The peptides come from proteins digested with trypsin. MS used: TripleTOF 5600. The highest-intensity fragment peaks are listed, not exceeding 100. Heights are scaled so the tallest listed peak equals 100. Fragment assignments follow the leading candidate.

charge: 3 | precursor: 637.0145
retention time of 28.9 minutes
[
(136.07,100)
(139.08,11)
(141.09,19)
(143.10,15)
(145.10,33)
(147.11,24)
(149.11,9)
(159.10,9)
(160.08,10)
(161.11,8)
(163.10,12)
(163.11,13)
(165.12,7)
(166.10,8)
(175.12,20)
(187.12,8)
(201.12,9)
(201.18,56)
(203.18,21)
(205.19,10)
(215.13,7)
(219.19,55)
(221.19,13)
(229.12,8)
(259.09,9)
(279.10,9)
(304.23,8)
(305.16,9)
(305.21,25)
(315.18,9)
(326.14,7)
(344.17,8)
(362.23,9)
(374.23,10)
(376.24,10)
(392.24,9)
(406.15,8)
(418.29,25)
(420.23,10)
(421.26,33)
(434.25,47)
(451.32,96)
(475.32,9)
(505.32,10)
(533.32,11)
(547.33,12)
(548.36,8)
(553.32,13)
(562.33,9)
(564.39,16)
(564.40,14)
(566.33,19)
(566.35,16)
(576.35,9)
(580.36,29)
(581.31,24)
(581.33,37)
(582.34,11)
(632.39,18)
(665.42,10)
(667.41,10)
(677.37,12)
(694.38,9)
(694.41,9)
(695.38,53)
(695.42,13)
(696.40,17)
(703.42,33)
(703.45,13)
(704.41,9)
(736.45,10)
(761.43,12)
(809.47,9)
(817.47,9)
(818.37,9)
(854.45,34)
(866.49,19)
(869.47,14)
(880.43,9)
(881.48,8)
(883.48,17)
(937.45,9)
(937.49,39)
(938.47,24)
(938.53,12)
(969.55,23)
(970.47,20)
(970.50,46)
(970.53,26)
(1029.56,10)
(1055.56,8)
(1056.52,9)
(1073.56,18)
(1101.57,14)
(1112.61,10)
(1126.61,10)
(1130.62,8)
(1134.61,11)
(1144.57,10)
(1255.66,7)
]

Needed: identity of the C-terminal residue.
K (lysine).

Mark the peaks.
[(451.32, "y1 +K[iTRAQ8plex]"), (566.35, "y2 +D"), (665.42, "y3 +V"), (418.29, "b1 +[iTRAQ8plex]-L"), (475.32, "b2 +G"), (703.42, "b4 +LD"), (866.49, "b5 +Y"), (1029.56, "b6 +Y"), (136.07, "imm Y")]

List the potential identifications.
[iTRAQ8plex]-LGLDYYNTVDK[iTRAQ8plex]
Est. probability: 90%

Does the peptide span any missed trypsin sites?
Missed sites: 0.

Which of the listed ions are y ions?
y1, y2 and y3.

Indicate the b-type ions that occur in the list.
b1, b2, b4, b5 and b6.

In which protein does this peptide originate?
Peptide ABC transporter substrate-binding protein (TEU_03185, A0A097QSJ9), residues 652 to 662.